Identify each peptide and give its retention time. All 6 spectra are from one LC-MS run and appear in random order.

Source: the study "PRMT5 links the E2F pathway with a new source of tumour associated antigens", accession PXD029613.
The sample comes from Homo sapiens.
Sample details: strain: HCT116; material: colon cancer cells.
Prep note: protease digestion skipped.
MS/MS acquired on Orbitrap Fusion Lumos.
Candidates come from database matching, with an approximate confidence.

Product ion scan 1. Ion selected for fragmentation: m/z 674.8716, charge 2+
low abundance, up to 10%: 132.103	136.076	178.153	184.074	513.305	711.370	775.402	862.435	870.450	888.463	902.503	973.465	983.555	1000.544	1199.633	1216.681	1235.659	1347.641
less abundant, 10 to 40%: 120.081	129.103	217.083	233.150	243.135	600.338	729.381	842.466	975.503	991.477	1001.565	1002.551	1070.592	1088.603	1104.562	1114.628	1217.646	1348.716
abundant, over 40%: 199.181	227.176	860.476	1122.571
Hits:
#1 ILFDPKTSVSEL | high, 99%
Explained peaks: 132.103 is y1; 860.476 is y8; 975.503 is y9; 1122.571 is y10; 1235.659 is y11; 227.176 is b2; 902.503 is b8; 1001.565 is b9; 1088.603 is b10; 1217.646 is b11; 243.135 is y2-H2O; 842.466 is y8-H2O; 1104.562 is y10-H2O; 983.555 is b9-H2O; 1070.592 is b10-H2O; 1199.633 is b11-H2O; 199.181 is a2; 217.083 is internal SE; 513.305 is internal PKTSV; 600.338 is internal PKTSVS; 120.081 is F immonium
RT: 74.5 min

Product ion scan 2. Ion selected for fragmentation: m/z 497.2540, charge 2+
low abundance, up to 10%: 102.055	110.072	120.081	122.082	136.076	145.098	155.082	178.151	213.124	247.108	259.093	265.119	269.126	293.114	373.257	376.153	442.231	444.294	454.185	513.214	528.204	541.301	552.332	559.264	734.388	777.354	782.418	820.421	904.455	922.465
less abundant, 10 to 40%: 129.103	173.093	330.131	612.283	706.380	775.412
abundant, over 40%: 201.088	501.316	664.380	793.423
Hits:
#1 AEEYGARVV | high, 99%
Explained peaks: 373.257 is y3; 444.294 is y4; 501.316 is y5; 664.380 is y6; 793.423 is y7; 922.465 is y8; 201.088 is b2; 330.131 is b3; 777.354 is b7; 775.412 is y7-H2O; 904.455 is y8-H2O; 173.093 is a2; 259.093 is internal EE; 265.119 is internal EY-CO; 293.114 is internal EY; 102.055 is E immonium; 136.076 is Y immonium
RT: 40.6 min

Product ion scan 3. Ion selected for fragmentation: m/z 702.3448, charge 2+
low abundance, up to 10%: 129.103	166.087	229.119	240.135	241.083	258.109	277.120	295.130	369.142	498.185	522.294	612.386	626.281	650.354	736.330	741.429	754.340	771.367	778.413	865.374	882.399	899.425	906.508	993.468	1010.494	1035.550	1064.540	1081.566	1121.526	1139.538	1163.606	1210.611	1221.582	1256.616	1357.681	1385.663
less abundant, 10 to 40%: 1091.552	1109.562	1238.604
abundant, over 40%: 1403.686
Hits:
#1 [Gln->pyro-Glu]-QEQEKQQKVEF | high, 99%
Explained peaks: 166.087 is y1; 295.130 is y2; 522.294 is y4; 650.354 is y5; 778.413 is y6; 906.508 is y7; 1035.550 is y8; 1163.606 is y9; 241.083 is b2; 369.142 is b3; 498.185 is b4; 626.281 is b5; 754.340 is b6; 882.399 is b7; 1010.494 is b8; 1109.562 is b9; 1238.604 is b10; 277.120 is y2-H2O; 736.330 is b6-H2O; 865.374 is b7-NH3; 993.468 is b8-NH3; 1091.552 is b9-H2O; 1221.582 is b10-NH3; 1081.566 is a9; 1210.611 is a10; 1403.686 is p; 229.119 is internal VE; 258.109 is internal EQ
RT: 42.3 min

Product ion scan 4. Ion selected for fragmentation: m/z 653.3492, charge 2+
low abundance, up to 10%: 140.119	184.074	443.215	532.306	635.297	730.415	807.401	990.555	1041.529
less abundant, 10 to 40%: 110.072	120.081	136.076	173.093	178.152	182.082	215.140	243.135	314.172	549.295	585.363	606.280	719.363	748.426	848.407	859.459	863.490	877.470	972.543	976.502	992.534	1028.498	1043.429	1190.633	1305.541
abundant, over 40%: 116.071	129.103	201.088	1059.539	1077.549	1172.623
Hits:
#1 AEIEYLEKTLP | high, 99%
Explained peaks: 116.071 is y1; 863.490 is y7; 992.534 is y8; 201.088 is b2; 314.172 is b3; 443.215 is b4; 606.280 is b5; 719.363 is b6; 848.407 is b7; 976.502 is b8; 1077.549 is b9; 1190.633 is b10; 1059.539 is b9-H2O; 1172.623 is b10-H2O; 173.093 is a2; 215.140 is internal TL; 243.135 is internal EI; 136.076 is Y immonium
RT: 69.7 min

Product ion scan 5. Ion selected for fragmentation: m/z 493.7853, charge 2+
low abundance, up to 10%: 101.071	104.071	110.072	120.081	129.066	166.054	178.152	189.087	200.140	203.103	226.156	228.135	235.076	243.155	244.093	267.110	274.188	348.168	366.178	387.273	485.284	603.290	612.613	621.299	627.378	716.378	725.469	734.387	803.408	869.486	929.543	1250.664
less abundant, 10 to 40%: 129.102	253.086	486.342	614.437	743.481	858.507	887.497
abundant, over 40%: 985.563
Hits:
#1 GADEKVLRV | high, 99%
Explained peaks: 274.188 is y2; 387.273 is y3; 486.342 is y4; 614.437 is y5; 743.481 is y6; 858.507 is y7; 929.543 is y8; 129.066 is b2; 244.093 is b3; 869.486 is b8; 725.469 is y6-H2O; 101.071 is a2
RT: 36.9 min

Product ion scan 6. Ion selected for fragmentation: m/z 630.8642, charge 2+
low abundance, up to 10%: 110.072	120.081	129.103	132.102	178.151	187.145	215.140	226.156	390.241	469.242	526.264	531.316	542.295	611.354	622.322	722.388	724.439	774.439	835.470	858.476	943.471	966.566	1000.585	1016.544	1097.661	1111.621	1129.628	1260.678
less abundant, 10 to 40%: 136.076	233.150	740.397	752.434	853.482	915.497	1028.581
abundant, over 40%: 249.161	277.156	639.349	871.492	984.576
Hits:
#1 YLLPKDQGITL | high, 99%
Explained peaks: 132.102 is y1; 233.150 is y2; 531.316 is y5; 774.439 is y7; 871.492 is y8; 984.576 is y9; 1097.661 is y10; 277.156 is b2; 390.241 is b3; 858.476 is b7; 915.497 is b8; 1028.581 is b9; 1129.628 is b10; 215.140 is y2-H2O; 853.482 is y8-H2O; 966.566 is y9-H2O; 1111.621 is b10-H2O; 249.161 is a2; 1000.585 is a9; 226.156 is internal PK; 469.242 is internal PKDQ; 526.264 is internal PKDQG; 639.349 is internal PKDQGI; 136.076 is Y immonium
RT: 68.3 min